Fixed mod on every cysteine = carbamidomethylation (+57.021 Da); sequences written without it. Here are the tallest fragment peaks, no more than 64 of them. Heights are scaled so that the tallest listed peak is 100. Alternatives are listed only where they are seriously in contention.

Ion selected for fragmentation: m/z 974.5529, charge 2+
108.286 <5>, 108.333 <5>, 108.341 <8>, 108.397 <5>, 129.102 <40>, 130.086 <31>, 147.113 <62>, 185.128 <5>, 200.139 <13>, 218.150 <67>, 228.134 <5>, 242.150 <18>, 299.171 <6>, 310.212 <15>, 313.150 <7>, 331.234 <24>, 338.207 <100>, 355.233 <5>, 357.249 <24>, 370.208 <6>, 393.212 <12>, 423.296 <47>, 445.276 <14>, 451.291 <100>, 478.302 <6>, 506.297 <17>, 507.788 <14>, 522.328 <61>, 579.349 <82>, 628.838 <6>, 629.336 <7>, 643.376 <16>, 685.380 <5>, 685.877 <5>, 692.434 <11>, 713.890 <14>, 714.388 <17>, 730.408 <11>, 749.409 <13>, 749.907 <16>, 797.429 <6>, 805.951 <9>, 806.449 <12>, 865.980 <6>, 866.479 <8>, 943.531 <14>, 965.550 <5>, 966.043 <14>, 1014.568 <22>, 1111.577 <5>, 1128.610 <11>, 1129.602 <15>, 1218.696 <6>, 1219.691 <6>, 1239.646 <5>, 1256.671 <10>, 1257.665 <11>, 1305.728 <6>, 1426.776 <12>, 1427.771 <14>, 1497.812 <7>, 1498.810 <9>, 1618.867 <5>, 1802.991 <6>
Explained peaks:
147.113	y1 +K
218.150	y2 +A
331.234	y3 +L
445.276	y4 +N
643.376	y6 +PT
730.408	y7 +S
943.531	y9 +GR
1014.568	y10 +A
507.788	y10++
1128.610	y11 +N
1256.671	y12 +Q
628.838	y12++
685.380	y13++ +L
1426.776	y14 +G
713.890	y14++
1497.812	y15 +A
749.409	y15++
805.951	y16++ +L
338.207	b3 +(-17.03)-QLL
451.291	b4 +L
522.328	b5 +A
579.349	b6 +G
692.434	b7 +L
1218.696	b12
1305.728	b13 +S
865.980	b17++
129.102	y1-H2O
130.086	y1-NH3
200.139	y2-H2O
1111.577	y11-NH3
1239.646	y12-NH3
310.212	a3
423.296	a4
965.550	parent-H2O++
966.043	parent-NH3++
185.128	int(LA)
228.134	int(NL)
242.150	int(LQ)
299.171	int(GLQ)
313.150	int(PTN)
355.233	int(LLAG)
370.208	int(AGLQ)
629.336	y12++ isotope
685.877	y13++ isotope
714.388	y14++ isotope
749.907	y15++ isotope
806.449	y16++ isotope
866.479	b17++ isotope
1219.691	b12 isotope
1257.665	y12 isotope
1427.771	y14 isotope
1498.810	y15 isotope
Best match: (-17.03)-QLLLAGLQNAGRSPTNLAK [firm, 99%]
Modified residues: cyclisation to pyroglutamate on the N-terminus
Calculated mass: 1947.0902 Da
Mass error: +0.6 ppm
Intensity explained: 90%
Bond coverage: 14 of 18

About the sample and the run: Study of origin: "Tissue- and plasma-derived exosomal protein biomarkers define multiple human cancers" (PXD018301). The study's record names Homo sapiens and Mus musculus. Protease: trypsin. The experiment used HCD for fragmentation.